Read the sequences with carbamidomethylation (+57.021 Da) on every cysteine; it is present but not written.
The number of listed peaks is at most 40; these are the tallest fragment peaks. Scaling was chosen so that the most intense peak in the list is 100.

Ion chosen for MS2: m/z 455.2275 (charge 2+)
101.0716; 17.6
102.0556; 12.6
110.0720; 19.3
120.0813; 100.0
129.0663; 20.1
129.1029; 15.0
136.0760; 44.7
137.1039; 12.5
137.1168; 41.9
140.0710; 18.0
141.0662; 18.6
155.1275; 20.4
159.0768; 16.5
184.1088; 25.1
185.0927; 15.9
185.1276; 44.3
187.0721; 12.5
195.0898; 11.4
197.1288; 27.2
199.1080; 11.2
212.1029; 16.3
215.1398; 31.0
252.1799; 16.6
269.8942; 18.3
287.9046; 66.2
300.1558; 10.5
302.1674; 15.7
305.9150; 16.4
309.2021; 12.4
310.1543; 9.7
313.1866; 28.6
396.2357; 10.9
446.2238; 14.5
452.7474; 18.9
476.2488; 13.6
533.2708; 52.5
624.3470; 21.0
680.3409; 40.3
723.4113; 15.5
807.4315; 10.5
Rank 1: QTFGYGAR[+10.0083]
Est. probability: 99%
Elemental formula: C34[13C]6H58N8[15N]4O12
Monoisotopic mass: 908.4380 Da
Precursor error: +2.7 ppm
Share of listed intensity explained: 39%
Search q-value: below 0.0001
From protein: Activator of 90 kDa heat shock protein ATPase homolog 1 (AHSA1, O95433)
Position in protein: 329-336
Precursor neutral mass: 908.440 Da
Residues the ladder does not order: Q1-T2, G6-A7
Peak annotations:
101.0716; 17.6 = a1
102.0556; 12.6 = ?
110.0720; 19.3 = ?
120.0813; 100.0 = Imm-F
129.0663; 20.1 = ?
129.1029; 15.0 = ?
136.0760; 44.7 = Imm-Y
137.1039; 12.5 = ?
137.1168; 41.9 = ?
140.0710; 18.0 = ?
141.0662; 18.6 = ?
155.1275; 20.4 = ?
159.0768; 16.5 = ?
184.1088; 25.1 = ?
185.0927; 15.9 = ?
185.1276; 44.3 = y1
187.0721; 12.5 = ?
195.0898; 11.4 = ?
197.1288; 27.2 = ?
199.1080; 11.2 = ?
212.1029; 16.3 = b2-H2O
215.1398; 31.0 = ?
252.1799; 16.6 = ?
269.8942; 18.3 = ?
287.9046; 66.2 = ?
300.1558; 10.5 = ?
302.1674; 15.7 = ?
305.9150; 16.4 = ?
309.2021; 12.4 = ?
310.1543; 9.7 = ?
313.1866; 28.6 = y3
396.2357; 10.9 = ?
446.2238; 14.5 = p-H2O 2+
452.7474; 18.9 = ?
476.2488; 13.6 = y4
533.2708; 52.5 = y5
624.3470; 21.0 = ?
680.3409; 40.3 = y6
723.4113; 15.5 = ?
807.4315; 10.5 = ?

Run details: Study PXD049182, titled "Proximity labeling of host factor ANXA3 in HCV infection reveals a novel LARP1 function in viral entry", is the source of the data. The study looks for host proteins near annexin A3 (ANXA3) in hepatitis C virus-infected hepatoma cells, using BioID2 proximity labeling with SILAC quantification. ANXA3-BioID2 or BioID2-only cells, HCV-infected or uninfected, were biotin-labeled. Sample details: organism: Homo sapiens; hepatitis C virus; strain: Huh7.5; material: cell lysate streptavidin pull-down; extract: biotinylated proteins, streptavidin enrichment, in-gel trypsin digest. Cleaved with trypsin. The spectra come from Q Exactive, and fragmentation was by HCD.